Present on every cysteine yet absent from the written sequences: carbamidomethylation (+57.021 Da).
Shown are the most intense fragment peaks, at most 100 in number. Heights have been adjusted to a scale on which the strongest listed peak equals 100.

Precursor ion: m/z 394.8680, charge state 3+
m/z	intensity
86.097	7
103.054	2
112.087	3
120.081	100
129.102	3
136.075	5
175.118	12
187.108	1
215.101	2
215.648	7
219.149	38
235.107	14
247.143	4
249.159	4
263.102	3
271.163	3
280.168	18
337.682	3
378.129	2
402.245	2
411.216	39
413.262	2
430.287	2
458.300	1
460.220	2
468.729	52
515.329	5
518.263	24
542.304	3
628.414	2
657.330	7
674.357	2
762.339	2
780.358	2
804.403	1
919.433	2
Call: FVDFDEVRR (almost certain, 99%)
Mods: none
Calculated mass: 1181.5829 Da
Error: -0.6 ppm
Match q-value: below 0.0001
Neutral mass: 1181.582 Da
Residues the ladder does not order: V7-R8
Peak annotations: 175.118 [y1 +R] | 430.287 [y3 +VR] | 215.648 [y3²⁺] | 280.168 [y4²⁺ +E] | 674.357 [y5 +D] | 337.682 [y5²⁺] | 411.216 [y6²⁺ +F] | 468.729 [y7²⁺ +D] | 518.263 [y8²⁺ +V] | 247.143 [b2 +FV] | 413.262 [y3-NH3] | 542.304 [y4-NH3] | 271.163 [y4-H2O²⁺] | 657.330 [y5-NH3] | 804.403 [y6-NH3] | 460.220 [y7-NH3²⁺] | 219.149 [a2] | 187.108 [internal-VD-CO] | 215.101 [internal-VD] | 235.107 [internal-DF-CO] | 263.102 [internal-DF] | 378.129 [internal-DFD] | 112.087 [immonium R-NH3] | 120.081 [immonium F]

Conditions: The sample was taken from Nasonia vitripennis. Peptides were produced with trypsin as the protease. Spectra from Q Exactive HF.